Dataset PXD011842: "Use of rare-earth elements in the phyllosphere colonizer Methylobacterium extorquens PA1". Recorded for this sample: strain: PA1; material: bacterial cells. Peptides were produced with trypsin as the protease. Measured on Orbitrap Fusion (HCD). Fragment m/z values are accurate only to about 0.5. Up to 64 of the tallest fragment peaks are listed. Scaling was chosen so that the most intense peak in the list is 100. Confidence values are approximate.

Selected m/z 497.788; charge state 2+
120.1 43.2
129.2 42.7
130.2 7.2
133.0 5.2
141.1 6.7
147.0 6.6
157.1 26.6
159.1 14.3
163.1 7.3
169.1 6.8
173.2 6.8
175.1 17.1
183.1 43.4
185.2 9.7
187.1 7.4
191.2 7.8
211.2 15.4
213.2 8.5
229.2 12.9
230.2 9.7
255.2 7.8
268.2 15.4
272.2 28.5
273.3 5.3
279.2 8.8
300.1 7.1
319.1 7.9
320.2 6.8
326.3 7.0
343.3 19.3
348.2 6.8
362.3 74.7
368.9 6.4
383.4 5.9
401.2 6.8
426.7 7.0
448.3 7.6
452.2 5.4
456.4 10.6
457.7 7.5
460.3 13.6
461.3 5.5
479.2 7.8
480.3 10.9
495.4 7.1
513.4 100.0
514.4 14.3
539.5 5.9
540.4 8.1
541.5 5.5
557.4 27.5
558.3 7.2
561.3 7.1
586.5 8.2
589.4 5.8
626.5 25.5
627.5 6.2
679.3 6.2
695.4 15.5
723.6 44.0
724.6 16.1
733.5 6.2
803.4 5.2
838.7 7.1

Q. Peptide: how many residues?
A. The peptide is 9 residues long.

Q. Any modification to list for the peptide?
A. Yes - carbamylation on the N-terminus.

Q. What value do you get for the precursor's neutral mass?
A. Subtract 1.00728 from the m/z and multiply the result by 2: 993.561 Da.

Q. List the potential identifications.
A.
1. [Carbamyl]-LDPIGLAPR [0.90]

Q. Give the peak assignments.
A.
129.2  a1
157.1  b1
175.1  y1
272.2  b2 or y2
326.3  y3-NH3
343.3  y3
362.3  y7++
456.4  y4
513.4  y5
514.4  y5 isotope
539.5  b5
626.5  y6
627.5  y6 isotope
723.6  y7
724.6  y7 isotope

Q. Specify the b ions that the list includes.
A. b1 and b5.

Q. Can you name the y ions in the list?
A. y1, y3, y4, y5, y6 and y7.

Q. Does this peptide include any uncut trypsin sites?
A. No site was missed.